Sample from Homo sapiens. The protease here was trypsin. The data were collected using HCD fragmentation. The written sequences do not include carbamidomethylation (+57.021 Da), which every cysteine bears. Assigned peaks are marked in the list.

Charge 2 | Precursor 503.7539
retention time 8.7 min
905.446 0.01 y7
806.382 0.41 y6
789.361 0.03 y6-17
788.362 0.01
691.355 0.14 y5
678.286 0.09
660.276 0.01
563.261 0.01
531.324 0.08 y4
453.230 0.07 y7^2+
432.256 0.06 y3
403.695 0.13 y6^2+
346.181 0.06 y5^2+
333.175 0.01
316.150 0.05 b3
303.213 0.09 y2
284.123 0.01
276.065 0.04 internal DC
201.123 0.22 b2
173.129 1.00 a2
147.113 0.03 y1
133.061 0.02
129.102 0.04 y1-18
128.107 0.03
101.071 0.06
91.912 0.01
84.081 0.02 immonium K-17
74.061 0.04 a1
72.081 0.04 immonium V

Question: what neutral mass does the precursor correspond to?
The expression (m/z − 1.00728) × 2 evaluates to 1005.493 Da.

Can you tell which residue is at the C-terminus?
Lysine, i.e. K.

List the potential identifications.
TVDCVERK
Conf.: 99%